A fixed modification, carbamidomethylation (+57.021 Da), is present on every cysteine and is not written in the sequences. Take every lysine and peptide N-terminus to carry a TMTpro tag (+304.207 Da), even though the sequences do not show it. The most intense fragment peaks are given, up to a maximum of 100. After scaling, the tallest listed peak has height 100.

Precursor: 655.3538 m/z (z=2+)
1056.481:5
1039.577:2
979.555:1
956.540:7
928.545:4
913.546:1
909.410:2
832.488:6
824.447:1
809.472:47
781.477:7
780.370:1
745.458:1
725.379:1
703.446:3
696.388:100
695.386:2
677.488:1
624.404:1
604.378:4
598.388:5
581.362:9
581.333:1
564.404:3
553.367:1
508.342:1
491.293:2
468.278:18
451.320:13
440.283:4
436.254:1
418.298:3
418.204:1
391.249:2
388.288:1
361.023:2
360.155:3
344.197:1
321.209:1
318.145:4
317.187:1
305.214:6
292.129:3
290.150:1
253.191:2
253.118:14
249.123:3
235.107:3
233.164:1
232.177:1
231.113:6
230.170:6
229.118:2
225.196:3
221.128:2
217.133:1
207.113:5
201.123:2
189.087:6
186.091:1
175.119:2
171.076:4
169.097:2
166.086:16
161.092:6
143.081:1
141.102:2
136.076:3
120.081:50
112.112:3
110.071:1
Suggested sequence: YLDLFTSF (confidence 0.99)
Precursor mass error: +0.3 ppm
Matched intensity: 74%
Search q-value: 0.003
Species: Mus musculus
Cleavage: one end was not made by the enzyme
Order not shown by the fragments: none
Marked peaks: b3 696.388 | imm. F 120.081 | b4 809.472 | b1 468.278 | y1 166.086 | y2 253.118 | b2 581.362 | b5 956.540 | a4 781.477 | internal-FT-H2O 231.113 | internal-TS 189.087 | internal-TS-CO 161.092 | intact tag 305.214 | a1 440.283 | internal-TS-H2O 171.076 | a5 928.545 | internal-FT 249.123 | y2-H2O 235.107 | imm. Y 136.076 | internal-LD-CO 201.123 | internal-LD 229.118 | b6-H2O 1039.577 | internal-FT-CO 221.128 | a2 553.367

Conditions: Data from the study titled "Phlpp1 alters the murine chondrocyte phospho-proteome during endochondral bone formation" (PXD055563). Sampled organism(s): Mus musculus. Experimental condition: material: chondrocytes; extract: total protein (unenriched); fraction: 04. Protease used: trypsin. MS instrument: Orbitrap Fusion Lumos.